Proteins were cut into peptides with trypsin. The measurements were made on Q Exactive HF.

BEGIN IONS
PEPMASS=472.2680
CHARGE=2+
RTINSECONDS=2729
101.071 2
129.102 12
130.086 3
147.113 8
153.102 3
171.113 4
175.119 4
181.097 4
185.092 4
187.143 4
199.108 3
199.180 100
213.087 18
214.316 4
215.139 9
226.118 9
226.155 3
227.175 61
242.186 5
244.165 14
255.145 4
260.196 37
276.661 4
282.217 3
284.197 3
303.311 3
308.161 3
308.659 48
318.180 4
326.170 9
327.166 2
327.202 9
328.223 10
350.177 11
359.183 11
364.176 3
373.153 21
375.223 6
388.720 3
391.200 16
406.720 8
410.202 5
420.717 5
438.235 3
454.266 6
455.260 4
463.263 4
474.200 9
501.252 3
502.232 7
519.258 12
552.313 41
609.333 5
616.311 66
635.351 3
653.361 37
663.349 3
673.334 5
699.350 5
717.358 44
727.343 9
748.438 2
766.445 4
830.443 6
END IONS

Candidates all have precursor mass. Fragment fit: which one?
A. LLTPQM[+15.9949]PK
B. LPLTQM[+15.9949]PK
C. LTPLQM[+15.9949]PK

A, namely LLTPQM[+15.9949]PK.

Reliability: high
What each peak is: {"Q immonium": 101.071, "y1-H2O": 129.102, "y1-NH3": 130.086, "y1": 147.113, "int(TP-CO)": 171.113, "int(TP-H2O)": 181.097, "int(LT-CO)": 187.143, "int(TP)": 199.108, "a2": 199.180, "int(LT)": 215.139, "int(PQ)": 226.118, "y2-H2O": 226.155, "b2": 227.175, "y2": 244.165, "y5-CH4SO++": 276.661, "y5++": 308.659, "int(TPQ)": 327.166, "y3-CH4SO": 327.202, "b3": 328.223, "y6-H2O++": 350.177, "y6++": 359.183, "int(PQM[+15.9949])": 373.153, "y3": 391.200, "y7-H2O++": 406.720, "y4-CH4SO": 455.260, "prec-H2O++": 463.263, "int(TPQM[+15.9949])": 474.200, "y4-H2O": 501.252, "y4-NH3": 502.232, "y4": 519.258, "y5-CH4SO": 552.313, "y5": 616.311, "y6-CH4SO": 653.361, "y6-H2O": 699.350, "y6": 717.358, "y7-CH4SO": 766.445, "y7": 830.443}